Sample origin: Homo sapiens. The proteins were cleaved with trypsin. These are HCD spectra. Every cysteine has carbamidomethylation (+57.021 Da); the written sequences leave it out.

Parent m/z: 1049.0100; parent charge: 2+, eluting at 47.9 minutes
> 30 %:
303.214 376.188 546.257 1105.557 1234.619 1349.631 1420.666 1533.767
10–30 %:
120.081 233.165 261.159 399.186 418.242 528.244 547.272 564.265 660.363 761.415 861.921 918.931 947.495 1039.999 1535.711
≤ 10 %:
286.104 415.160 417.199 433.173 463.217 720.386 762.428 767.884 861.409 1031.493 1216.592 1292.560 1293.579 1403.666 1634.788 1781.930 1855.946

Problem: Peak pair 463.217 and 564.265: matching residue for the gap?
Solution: Delta = 101.048; match: threonine (T) (residue mass 101.048).

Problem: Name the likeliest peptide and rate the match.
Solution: LFDSTIADEGTWTLEDRK, 99%

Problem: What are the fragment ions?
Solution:
* 303.21 = y_2
* 418.24 = y_3
* 660.36 = y_5
* 761.42 = y_6
* 947.50 = y_7
* 1105.56 = y_9
* 1234.62 = y_10
* 1349.63 = y_11
* 1420.67 = y_12
* 1533.77 = y_13
* 1634.79 = y_14
* 861.41 = y_15^2
* 918.93 = y_16^2
* 261.16 = b_2
* 376.19 = b_3
* 463.22 = b_4
* 564.27 = b_5
* 1216.59 = y_10-18
* 1403.67 = y_12-17
* 546.26 = b_5-18
* 233.17 = a_2
* 1040.00 = precursor-18^2
* 417.20 = internal-DSTI
* 120.08 = imm(F)

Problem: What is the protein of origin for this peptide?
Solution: NudC domain-containing protein 2 (NUDCD2, Q8WVJ2), residues 66 to 83.

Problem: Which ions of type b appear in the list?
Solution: b2, b3, b4 and b5.

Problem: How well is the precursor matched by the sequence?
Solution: theoretical_mz=1049.0104; error=-0.4 ppm.